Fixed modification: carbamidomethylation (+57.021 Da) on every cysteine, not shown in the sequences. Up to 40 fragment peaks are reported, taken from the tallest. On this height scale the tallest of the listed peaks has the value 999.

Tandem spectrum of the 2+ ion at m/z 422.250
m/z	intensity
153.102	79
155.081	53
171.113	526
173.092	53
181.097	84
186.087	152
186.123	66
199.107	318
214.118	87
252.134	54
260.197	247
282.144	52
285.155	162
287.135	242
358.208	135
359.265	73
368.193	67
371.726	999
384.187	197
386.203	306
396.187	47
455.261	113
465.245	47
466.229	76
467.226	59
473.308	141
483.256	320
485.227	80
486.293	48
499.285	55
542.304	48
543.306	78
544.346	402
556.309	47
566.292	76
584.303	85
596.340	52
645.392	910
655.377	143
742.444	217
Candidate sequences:
* TPTANVIK (prob. 0.99)
Molecular formula: C37H66N10O12 | Share of listed intensity explained: 85% | Organism: Ruegeria pomeroyi | Observed mass: 842.485 Da
Fragment ions:
y2: 260.197
y3: 359.265
y4: 473.308
y5: 544.346
y6: 645.392
y7: 742.444
y7++: 371.726
b2: 199.107
b6: 584.303
b2-H2O: 181.097
b3-H2O: 282.144
b5-H2O: 467.226
b6-H2O: 566.292
a2: 171.113
a6: 556.309
TA-H2O internal: 155.081
TA internal: 173.092
AN internal: 186.087
NV-CO internal: 186.123
NV internal: 214.118
ANV internal: 285.155
TAN internal: 287.135
PTAN internal: 384.187
TANV internal: 386.203
PTANV internal: 483.256
PTANVI internal: 596.340

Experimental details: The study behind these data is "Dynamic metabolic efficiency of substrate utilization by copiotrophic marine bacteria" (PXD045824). Species in the dataset: Alteromonas macleodii and Ruegeria pomeroyi DSS-3. The sample: strain: DSS-3; material: cells; medium: acetate. The protease here was trypsin. The instrument was Orbitrap Fusion.